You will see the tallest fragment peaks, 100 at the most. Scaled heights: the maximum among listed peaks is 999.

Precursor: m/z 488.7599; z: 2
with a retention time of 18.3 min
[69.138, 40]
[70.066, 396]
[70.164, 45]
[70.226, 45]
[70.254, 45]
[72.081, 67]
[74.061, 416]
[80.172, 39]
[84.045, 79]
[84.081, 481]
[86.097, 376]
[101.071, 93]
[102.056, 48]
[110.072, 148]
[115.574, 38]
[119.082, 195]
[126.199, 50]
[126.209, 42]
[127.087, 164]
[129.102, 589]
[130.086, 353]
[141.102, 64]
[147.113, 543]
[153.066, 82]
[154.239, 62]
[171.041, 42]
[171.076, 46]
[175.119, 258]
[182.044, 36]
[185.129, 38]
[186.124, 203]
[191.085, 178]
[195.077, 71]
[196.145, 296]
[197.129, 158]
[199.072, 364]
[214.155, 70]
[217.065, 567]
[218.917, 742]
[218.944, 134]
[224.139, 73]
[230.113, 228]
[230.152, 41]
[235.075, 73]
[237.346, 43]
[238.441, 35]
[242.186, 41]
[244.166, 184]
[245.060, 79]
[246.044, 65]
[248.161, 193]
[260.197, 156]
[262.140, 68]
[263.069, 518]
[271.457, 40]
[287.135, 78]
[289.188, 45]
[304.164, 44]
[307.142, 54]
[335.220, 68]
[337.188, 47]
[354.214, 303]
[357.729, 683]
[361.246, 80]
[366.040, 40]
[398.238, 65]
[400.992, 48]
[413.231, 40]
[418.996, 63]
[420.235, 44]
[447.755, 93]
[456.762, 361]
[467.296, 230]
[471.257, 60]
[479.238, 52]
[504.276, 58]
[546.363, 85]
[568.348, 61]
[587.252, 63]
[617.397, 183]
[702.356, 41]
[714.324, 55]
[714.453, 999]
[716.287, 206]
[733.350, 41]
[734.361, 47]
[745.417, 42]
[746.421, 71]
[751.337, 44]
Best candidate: M[+15.9949]DPAK[+57.0215]ITK
Estimated confidence: 0.90
PTMs: oxidation on M1 and carbamidomethylation on K5 | Molecular formula: C41H73N11O14S | Theoretical neutral mass: 975.5059 Da | Bond coverage: 6 of 7 | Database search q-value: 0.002 | Protein match: ATP synthase subunit alpha, mitochondrial (blw, P35381) | Position in protein: 498-505 | Stretches of unproven order: M1-D2
Identified fragments: 147.113 [y1] | 248.161 [y2] | 361.246 [y3] | 546.363 [y4] | 617.397 [y5] | 714.453 [y6] | 357.729 [y6++] | 263.069 [b2] | 129.102 [y1-H2O] | 130.086 [y1-NH3] | 230.152 [y2-H2O] | 199.072 [b2-CH4SO] | 245.060 [b2-H2O] | 235.075 [a2] | 456.762 [p-CH4SO++] | 354.214 [int PAK[+57.0215]] | 467.296 [int PAK[+57.0215]I] | 568.348 [int PAK[+57.0215]IT] | 70.066 [imm(P)] | 74.061 [imm(T)] | 84.081 [imm(K-NH3)] | 86.097 [imm(L/I)]

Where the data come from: The specimen is from Drosophila melanogaster. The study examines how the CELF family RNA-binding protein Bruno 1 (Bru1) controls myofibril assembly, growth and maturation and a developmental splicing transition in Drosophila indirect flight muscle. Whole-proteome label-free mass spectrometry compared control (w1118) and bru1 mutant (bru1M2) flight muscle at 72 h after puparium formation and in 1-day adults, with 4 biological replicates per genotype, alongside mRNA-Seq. Conditions of this sample: material: flight muscle. Digestion protease: trypsin. Instrument = Q Exactive HF; fragmentation = HCD.